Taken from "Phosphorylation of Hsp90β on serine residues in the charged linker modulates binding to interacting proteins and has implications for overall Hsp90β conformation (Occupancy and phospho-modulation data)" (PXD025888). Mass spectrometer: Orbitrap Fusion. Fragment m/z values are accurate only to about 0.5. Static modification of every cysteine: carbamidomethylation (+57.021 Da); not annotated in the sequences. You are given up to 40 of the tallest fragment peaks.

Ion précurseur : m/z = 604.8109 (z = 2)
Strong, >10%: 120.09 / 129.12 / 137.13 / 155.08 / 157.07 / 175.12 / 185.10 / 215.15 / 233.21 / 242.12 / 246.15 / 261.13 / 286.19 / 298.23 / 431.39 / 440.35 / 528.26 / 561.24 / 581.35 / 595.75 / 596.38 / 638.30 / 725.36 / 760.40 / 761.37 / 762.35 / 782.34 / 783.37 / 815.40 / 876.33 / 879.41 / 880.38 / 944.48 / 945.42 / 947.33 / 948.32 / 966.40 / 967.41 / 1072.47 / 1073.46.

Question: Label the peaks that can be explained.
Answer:
- 185.10: y1
- 298.23: y2
- 581.35: y5
- 638.30: y6
- 782.34: y8
- 879.41: y9
- 440.35: y9(2+)
- 966.40: y10
- 431.39: y9-H2O(2+)
- 215.15: a2
- 725.36: y7 or b8
- 595.75: prec-H2O(2+)
- 783.37: y8 M+1
- 880.38: y9 M+1
- 967.41: y10 M+1

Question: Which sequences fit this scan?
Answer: EISPGSGPGEIR(+10.01) - 99%

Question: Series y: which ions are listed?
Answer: y1, y2, y5, y6, y8, y9 and y10.

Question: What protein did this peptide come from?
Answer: Band 4.1-like protein 2 (EPB41L2, O43491), residues 713 to 724.

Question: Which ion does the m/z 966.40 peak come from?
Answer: That's y10 at m/z 966.40, in other words the last 10 residues (SPGSGPGEIR), charge 1+.